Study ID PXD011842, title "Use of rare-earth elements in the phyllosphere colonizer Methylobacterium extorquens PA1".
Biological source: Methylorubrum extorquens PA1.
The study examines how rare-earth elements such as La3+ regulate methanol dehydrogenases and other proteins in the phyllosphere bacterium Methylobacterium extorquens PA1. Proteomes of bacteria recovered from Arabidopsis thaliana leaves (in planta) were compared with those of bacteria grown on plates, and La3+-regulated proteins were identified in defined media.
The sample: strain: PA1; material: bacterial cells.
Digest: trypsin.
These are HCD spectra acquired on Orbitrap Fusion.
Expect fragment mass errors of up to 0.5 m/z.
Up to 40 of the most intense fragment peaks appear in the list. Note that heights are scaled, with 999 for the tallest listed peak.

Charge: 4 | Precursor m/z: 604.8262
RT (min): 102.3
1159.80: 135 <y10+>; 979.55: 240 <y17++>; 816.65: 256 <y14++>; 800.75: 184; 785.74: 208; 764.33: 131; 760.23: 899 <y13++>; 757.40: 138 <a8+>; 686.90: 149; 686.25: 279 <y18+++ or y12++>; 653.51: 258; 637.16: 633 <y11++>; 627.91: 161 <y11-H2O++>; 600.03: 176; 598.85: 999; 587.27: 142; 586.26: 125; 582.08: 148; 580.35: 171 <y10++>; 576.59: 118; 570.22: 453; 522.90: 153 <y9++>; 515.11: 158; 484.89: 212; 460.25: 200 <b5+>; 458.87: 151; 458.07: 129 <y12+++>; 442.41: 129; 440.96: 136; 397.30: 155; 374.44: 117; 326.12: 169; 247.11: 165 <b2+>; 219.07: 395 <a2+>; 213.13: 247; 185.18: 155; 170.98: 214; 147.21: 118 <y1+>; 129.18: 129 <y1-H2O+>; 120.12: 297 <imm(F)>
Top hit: DMGGVPDLLFVIDTNKEQLAIK
Match probability: 0.90
Precursor error: +1.5 ppm
Matched intensity: 48%
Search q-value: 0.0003
Protein match: Small ribosomal subunit protein uS2 (rpsB, A9W4G3)
Organism: Methylorubrum extorquens